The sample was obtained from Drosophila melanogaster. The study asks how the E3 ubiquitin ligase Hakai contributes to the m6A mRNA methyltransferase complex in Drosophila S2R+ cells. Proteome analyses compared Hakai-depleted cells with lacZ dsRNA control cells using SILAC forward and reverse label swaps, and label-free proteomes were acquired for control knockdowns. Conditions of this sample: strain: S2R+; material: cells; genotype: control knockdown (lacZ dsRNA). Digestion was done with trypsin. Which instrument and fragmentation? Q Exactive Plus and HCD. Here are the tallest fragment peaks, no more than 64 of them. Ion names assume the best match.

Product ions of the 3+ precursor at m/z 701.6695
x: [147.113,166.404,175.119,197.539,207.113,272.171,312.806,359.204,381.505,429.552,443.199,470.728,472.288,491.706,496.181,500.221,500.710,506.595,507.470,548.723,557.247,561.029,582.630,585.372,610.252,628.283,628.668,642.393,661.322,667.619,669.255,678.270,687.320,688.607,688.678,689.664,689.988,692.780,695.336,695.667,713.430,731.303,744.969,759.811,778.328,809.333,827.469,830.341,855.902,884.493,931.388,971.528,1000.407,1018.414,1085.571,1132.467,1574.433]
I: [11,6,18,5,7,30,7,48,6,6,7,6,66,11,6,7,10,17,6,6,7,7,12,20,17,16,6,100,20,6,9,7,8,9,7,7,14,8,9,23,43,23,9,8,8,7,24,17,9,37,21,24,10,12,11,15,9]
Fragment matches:
175.119	y1
207.113	a2
272.171	y2
359.204	y3
443.199	b4
472.288	y4
500.221	b5
500.710	b11-H2O^2
557.247	b6
585.372	y5
610.252	b13^2
628.283	b7
642.393	y6
695.667	p-H2O^3
713.430	y7
731.303	b16^2
759.811	b17^2
827.469	y8
830.341	b9
884.493	y9
931.388	b10
971.528	y10
1000.407	b11-H2O
1018.414	b11
1085.571	y11
1132.467	b12
Candidates: {"AYAHGGASDTSNSGNAGILSPR": 0.99}
Formula: C86H135N29O33
Error: +4.3 ppm
Share of listed intensity explained: 70%
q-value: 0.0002
Protein's organism: Drosophila melanogaster
Neutral mass: 2101.987 Da